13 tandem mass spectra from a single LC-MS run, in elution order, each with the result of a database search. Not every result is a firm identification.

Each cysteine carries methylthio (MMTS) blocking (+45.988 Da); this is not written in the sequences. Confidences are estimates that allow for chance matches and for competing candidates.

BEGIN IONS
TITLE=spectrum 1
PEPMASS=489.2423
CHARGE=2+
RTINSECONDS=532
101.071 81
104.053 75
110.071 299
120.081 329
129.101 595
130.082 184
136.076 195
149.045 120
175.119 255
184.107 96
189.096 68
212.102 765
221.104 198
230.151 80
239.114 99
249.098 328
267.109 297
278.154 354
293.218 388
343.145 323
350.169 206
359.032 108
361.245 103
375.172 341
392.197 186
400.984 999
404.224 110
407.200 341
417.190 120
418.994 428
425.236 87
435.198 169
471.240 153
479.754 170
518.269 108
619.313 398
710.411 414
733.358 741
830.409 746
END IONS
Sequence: FPNTNQTR
Match confidence: 98%
Other candidates: n/a
Modifications: none | Calculated mass: 976.4726 Da | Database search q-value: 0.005
Matched peaks:
101.071 → immonium Q
120.081 → immonium F
175.119 → y1
404.224 → y3
407.200 → y7-NH3(2+)
518.269 → y4
619.313 → y5
733.358 → y6
830.409 → y7

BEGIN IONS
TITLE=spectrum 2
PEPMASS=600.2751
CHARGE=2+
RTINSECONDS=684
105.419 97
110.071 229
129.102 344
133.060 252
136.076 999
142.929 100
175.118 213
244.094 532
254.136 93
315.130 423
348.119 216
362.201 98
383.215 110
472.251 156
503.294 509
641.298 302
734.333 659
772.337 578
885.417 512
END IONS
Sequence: DQALMEEHAR
Match confidence: 95%
Other candidates: n/a
Modifications: none | Calculated mass: 1198.5401 Da | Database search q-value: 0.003
Matched peaks:
110.071 → immonium H
175.118 → y1
244.094 → b2
315.130 → b3
383.215 → y3
641.298 → y5
772.337 → y6
885.417 → y7

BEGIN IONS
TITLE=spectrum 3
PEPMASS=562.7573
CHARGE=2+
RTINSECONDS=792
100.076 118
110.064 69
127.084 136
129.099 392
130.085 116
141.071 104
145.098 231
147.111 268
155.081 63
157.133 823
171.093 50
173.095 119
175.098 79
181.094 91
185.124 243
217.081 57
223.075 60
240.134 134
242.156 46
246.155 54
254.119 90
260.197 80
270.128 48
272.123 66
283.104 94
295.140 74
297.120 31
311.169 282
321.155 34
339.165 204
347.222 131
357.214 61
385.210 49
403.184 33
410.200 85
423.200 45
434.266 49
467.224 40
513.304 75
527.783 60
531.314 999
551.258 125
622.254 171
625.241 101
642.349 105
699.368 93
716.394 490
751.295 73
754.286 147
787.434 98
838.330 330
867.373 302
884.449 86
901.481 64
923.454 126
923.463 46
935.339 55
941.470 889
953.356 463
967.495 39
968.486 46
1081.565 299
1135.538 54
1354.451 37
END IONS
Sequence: EKLETCEAR
Match confidence: 70%
Other candidates: n/a
Matched peaks:
240.134 → b2-H2O
246.155 → y2
625.241 → y5
754.286 → y6
867.373 → y7

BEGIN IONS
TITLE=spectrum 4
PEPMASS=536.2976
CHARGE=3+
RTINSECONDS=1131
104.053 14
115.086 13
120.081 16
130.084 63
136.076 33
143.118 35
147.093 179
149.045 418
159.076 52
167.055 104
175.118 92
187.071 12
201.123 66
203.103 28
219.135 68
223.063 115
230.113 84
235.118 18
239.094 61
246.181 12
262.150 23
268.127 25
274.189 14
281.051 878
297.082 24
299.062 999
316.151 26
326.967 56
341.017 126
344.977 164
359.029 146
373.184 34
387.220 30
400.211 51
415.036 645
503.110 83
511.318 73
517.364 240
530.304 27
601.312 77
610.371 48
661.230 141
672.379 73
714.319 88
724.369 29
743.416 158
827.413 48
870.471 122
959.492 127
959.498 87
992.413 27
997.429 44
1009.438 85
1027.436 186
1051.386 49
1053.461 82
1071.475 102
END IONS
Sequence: no confident match

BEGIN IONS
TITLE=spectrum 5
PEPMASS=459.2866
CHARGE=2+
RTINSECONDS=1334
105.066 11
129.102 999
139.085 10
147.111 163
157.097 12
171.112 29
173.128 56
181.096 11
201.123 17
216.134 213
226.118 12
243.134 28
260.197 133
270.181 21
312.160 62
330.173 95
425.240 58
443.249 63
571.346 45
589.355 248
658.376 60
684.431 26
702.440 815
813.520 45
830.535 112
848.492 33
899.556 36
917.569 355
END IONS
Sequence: SKIESILK
Match confidence: 90%
Other candidates: n/a
Modifications: none | Calculated mass: 916.5593 Da
Matched peaks:
129.102 → y1-H2O
147.111 → y1
173.128 → internal SI-CO
201.123 → internal SI
216.134 → b2
243.134 → internal IE
260.197 → y2
443.249 → internal IESI
571.346 → y5-H2O
589.355 → y5
658.376 → b6
684.431 → y6-H2O
702.440 → y6
830.535 → y7
917.569 → precursor

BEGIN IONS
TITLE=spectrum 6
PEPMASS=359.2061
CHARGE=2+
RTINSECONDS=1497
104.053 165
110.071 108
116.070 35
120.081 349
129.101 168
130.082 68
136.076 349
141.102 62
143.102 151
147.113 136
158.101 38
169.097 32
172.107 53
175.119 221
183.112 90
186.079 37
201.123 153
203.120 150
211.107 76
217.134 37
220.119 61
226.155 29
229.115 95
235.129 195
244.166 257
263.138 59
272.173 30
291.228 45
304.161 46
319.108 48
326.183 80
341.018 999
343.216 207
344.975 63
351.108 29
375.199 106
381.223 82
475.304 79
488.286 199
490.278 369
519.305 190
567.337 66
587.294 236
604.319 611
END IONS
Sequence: LGFGAPR
Match confidence: 55%
Other candidates: n/a
Matched peaks:
120.081 → immonium F
175.119 → y1
272.173 → y2
326.183 → y3-NH3
343.216 → y3
375.199 → b4
587.294 → y6-NH3
604.319 → y6

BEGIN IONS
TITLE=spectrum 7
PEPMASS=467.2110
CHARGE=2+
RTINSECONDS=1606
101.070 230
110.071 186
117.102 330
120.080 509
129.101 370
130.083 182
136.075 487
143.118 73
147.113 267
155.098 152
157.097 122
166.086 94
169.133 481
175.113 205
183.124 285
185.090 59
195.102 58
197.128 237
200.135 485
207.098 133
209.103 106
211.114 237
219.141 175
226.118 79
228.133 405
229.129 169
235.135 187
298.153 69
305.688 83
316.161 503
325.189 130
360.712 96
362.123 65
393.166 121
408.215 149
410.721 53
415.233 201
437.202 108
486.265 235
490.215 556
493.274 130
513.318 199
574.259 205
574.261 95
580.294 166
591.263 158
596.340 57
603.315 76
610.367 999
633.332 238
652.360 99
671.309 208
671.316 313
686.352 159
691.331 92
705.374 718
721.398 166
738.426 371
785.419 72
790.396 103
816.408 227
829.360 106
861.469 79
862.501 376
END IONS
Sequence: NLDTPPCK
Match confidence: 85%
Other candidates: n/a
Modifications: only the fixed ones | Calculated mass: 932.4096 Da | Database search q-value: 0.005
Matched peaks:
129.101 → y1-H2O
147.113 → y1
228.133 → b2
393.166 → y3
490.215 → y4
591.263 → y5

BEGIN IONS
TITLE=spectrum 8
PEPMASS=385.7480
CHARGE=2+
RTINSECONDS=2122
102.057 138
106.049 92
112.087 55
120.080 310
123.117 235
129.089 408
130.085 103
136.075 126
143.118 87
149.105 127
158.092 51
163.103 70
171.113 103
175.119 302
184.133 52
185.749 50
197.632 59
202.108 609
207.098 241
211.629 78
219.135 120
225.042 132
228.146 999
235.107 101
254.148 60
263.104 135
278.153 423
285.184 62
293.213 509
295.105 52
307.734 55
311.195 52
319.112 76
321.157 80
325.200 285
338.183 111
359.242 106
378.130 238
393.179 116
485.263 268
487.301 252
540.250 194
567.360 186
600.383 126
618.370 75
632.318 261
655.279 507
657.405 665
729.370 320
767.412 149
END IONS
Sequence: LGLQALR
Match confidence: 85%
Other candidates: n/a
Modifications: none | Calculated mass: 769.4810 Da | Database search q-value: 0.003
Matched peaks:
112.087 → immonium R-NH3
143.118 → a2
158.092 → y1-NH3
171.113 → b2
175.119 → y1
359.242 → y3
487.301 → y4
600.383 → y5
657.405 → y6

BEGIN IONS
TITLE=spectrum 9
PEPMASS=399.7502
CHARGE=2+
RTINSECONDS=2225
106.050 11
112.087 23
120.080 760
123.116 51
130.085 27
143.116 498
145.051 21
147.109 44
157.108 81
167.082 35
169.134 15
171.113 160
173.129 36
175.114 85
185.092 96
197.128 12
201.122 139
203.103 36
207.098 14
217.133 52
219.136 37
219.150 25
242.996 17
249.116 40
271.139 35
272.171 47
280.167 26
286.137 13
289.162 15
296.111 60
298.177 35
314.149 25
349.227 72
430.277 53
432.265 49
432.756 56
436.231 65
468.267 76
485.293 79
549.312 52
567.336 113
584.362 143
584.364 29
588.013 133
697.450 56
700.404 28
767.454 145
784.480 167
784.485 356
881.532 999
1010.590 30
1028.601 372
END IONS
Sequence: TVLGRPR
Match confidence: 60%
Other candidates: n/a
Matched peaks:
112.087 → immonium R-NH3
157.108 → y1-H2O
173.129 → a2
201.122 → b2
272.171 → y2
349.227 → y6(2+)
468.267 → y4-NH3
485.293 → y4
697.450 → y6

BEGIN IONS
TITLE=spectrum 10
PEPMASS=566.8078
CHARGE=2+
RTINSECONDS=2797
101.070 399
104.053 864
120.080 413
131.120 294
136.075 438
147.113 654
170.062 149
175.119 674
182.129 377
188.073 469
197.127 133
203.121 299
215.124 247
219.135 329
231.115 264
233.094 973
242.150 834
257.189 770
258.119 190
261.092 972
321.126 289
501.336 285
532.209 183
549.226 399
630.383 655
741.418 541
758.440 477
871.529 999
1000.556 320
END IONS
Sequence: unidentified

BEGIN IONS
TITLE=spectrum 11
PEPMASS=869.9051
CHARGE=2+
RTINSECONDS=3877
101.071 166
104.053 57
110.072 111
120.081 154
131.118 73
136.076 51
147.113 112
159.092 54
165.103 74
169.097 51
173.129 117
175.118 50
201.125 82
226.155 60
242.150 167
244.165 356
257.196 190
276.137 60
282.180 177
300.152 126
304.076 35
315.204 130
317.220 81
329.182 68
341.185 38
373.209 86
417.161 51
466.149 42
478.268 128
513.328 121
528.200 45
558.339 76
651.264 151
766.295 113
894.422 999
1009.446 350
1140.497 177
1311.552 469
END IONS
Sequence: VSLQGNMDPCGLYAPK
Match confidence: 99%
Other candidates: n/a
Modifications: only the fixed ones | Calculated mass: 1737.7888 Da | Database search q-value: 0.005
Matched peaks:
101.071 → immonium Q
104.053 → immonium M
136.076 → immonium Y
147.113 → y1
169.097 → b2-H2O
173.129 → internal SL-CO
201.125 → internal SL
226.155 → y2-H2O
242.150 → internal LQ
244.165 → y2
282.180 → b3-H2O
315.204 → y3
329.182 → internal SLQ
417.161 → internal PCGL
478.268 → y4
651.264 → internal PCGLYA
894.422 → y8
1009.446 → y9
1140.497 → y10
1311.552 → y12

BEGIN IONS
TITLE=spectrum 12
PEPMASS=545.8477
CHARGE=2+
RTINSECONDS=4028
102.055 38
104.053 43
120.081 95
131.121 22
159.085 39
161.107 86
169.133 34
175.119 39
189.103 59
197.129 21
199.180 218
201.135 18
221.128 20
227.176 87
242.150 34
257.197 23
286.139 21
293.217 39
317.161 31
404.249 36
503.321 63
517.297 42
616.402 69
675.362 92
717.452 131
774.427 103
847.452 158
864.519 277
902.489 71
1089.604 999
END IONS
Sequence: unidentified

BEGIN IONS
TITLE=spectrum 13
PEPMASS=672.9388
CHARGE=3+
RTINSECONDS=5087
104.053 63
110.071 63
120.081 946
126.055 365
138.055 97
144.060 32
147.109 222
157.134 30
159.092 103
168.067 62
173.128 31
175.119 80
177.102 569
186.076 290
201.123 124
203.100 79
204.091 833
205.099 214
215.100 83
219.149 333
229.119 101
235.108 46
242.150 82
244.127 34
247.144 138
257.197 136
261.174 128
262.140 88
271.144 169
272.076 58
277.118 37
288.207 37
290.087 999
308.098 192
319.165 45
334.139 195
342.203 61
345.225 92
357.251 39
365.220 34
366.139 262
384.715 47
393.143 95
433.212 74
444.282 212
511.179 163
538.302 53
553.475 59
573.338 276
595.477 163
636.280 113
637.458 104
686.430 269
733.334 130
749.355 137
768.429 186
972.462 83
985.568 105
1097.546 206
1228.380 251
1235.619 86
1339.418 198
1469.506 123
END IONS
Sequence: no reliable match

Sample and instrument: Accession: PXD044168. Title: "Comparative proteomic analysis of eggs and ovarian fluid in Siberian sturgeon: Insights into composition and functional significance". Organism of origin: Acipenser baerii. The peptides result from digestion with trypsin. What were the spectra measured on? Orbitrap Exploris 480.